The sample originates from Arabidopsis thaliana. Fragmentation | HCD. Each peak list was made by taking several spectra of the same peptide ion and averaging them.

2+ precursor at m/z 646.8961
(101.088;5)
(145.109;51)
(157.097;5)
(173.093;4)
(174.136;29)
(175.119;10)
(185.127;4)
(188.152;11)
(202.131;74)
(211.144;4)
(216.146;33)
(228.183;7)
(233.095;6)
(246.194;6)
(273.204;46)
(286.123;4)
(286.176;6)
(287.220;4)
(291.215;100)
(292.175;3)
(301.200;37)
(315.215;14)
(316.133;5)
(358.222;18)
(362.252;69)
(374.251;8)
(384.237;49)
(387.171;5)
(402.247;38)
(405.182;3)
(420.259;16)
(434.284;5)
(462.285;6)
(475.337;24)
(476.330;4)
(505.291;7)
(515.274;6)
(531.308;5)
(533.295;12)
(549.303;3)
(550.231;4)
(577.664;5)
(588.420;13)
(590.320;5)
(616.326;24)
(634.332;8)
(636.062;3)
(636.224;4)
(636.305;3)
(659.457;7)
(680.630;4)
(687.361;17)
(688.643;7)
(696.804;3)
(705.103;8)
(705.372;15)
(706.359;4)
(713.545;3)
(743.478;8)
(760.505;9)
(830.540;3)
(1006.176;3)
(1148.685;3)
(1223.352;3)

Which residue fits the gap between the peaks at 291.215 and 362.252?
The peaks are 71.037 apart, matching alanine (A) with residue mass 71.037.

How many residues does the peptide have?
Its length is 10 residues.

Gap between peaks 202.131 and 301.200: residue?
A residue mass of 99.068, that of valine (V), matches the observed gap of 99.069.

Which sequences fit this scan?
{"[iTRAQ4plex]-GVTMTALLAK[iTRAQ4plex]": 0.99}

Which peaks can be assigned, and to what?
291.215 y1 | 362.252 y2 | 475.337 y3 | 588.420 y4 | 659.457 y5 | 760.505 y6 | 202.131 b1 | 301.200 b2 | 402.247 b3 | 634.332 b5 | 705.372 b6 | 743.478 y6-NH3 | 384.237 b3-H2O | 515.274 b4-H2O | 616.326 b5-H2O | 687.361 b6-H2O | 174.136 a1 | 273.204 a2 | 374.251 a3 | 173.093 TA internal | 185.127 AL internal | 233.095 TM internal | 286.176 TAL internal | 405.182 TMTA internal | 145.109 whole tag

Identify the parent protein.
Dihydrolipoyllysine-residue acetyltransferase component 4 of pyruvate dehydrogenase complex, chloroplastic (LTA2, Q9SQI8), residues 306 to 315 (not unique: other genes encoding it, 1).

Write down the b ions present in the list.
b1, b2, b3, b5 and b6.

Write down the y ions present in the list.
y1, y2, y3, y4, y5 and y6.

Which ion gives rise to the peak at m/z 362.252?
That peak, m/z 362.252, is y2: the last 2 residues (AK), charge 1+.